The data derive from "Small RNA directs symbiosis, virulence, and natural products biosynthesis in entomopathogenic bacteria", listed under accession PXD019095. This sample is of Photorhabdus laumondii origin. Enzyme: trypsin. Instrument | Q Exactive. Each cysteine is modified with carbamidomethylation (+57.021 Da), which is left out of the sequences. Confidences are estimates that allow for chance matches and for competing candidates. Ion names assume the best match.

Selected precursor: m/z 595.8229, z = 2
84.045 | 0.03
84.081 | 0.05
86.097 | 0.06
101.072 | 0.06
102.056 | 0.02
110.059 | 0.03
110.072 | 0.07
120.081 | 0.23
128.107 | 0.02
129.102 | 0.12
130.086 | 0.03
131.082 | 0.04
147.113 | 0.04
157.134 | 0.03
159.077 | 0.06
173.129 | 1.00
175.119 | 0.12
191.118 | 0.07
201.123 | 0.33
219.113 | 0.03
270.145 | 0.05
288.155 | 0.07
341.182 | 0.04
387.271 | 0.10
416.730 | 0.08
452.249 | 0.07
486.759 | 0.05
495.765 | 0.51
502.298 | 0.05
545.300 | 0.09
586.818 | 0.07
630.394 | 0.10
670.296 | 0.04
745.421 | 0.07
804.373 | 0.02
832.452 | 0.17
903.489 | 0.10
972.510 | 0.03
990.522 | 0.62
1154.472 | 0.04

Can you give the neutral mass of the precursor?
The calculation (m/z − 1.00728) × 2 returns 1189.631 Da.

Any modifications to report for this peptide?
None to report.

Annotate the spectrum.
175.119,y1 +R
387.271,y3 +VL
502.298,y4 +D
630.394,y5 +K
745.421,y6 +D
832.452,y7 +S
416.730,y7 2+
903.489,y8 +A
452.249,y8 2+
990.522,y9 +S
495.765,y9 2+
545.300,y10 2+ +V
201.123,b2 +TV
288.155,b3 +S
804.373,b8
972.510,y9-H2O
486.759,y9-H2O 2+
270.145,b3-H2O
341.182,b4-H2O
173.129,a2
586.818,precursor-H2O 2+
131.082,internal SA-CO
159.077,internal SA
84.081,Imm-K-NH3
86.097,Imm-L/I

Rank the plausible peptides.
TVSASDKDVLR
Conf.: 99%
Close rivals: none in contention

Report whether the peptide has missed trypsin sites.
1 missed, following K7.

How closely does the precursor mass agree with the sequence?
Error +0.8 ppm vs. calculated m/z 595.8224.

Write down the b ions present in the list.
b2, b3 and b8.